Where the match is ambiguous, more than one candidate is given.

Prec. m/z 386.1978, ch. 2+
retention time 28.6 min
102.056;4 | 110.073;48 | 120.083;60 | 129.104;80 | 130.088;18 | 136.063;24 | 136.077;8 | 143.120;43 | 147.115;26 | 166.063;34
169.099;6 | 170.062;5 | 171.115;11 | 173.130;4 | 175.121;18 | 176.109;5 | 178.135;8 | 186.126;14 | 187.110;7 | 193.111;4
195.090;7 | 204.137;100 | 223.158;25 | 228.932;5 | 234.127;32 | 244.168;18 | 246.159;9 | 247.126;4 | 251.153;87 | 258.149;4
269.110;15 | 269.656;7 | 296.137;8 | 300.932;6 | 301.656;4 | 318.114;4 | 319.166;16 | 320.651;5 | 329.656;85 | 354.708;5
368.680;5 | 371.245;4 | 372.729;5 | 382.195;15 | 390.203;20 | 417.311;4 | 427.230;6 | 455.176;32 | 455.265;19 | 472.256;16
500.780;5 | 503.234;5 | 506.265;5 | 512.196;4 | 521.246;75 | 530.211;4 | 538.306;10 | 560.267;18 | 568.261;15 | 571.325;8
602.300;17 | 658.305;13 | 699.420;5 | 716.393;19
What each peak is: 147.115 [y1]; 204.137 [y2]; 319.166 [y3]; 390.203 [y4]; 521.246 [y5]; 658.305 [y6]; 329.656 [y6²⁺]; 251.153 [b2]; 382.195 [b3]; 568.261 [b5]; 129.104 [y1-H2O]; 130.088 [y1-NH3]; 186.126 [y2-H2O]; 187.110 [y2-NH3]; 503.234 [y5-H2O]; 320.651 [y6-H2O²⁺]; 223.158 [a2]; 269.110 [int(HM)]; 318.114 [int(MAD)]; 455.176 [int(HMAD)]; 110.073 [immonium H]
ID: LHMADGK
Estimated confidence: confident, 99%
Alternatives: -
Precursor mass error: +8.5 ppm
Matched intensity: 59%
Order not shown by the fragments: none

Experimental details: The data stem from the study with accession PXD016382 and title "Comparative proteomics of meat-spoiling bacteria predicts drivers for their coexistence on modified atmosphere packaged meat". Conditions of this sample: material: bacterial cells; medium: meat simulation medium; time: exponential growth phase. Proteolytic enzyme: trypsin. Peptides were fragmented with HCD and the spectra were recorded on Q Exactive HF-X.